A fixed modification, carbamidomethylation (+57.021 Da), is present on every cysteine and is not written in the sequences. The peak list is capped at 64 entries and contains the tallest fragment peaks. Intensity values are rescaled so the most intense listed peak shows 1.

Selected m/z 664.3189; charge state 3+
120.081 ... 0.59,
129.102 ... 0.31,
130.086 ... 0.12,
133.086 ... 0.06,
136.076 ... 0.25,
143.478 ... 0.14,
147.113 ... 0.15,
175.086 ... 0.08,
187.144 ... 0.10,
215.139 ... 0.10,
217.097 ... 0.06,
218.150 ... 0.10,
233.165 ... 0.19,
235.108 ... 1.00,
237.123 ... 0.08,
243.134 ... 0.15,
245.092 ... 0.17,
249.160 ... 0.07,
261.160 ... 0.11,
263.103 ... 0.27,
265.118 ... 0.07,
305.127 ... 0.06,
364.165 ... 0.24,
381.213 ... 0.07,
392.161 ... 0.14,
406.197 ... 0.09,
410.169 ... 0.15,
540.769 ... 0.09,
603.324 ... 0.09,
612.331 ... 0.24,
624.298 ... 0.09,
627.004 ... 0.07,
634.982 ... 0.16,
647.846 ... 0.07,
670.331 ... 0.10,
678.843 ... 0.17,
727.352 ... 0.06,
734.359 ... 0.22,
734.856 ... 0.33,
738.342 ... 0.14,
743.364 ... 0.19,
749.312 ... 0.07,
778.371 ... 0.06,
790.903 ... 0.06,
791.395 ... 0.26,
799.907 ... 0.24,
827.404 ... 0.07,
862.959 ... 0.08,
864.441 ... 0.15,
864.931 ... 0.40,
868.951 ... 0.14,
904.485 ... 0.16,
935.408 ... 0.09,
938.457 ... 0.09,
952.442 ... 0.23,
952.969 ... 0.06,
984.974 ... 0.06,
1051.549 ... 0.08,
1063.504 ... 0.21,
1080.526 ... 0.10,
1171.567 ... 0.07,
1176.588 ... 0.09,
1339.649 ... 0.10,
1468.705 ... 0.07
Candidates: no peptide assigned
Observed mass: 1989.935 Da

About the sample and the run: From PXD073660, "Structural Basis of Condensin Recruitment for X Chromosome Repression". Sample from Caenorhabditis elegans. The sample: treatment: BS3 cross-linking; dose: 0.5 mM BS3; extract: in-gel trypsin digest of cross-linked bands. The peptides result from digestion with trypsin. Acquisition was done on Orbitrap Ascend.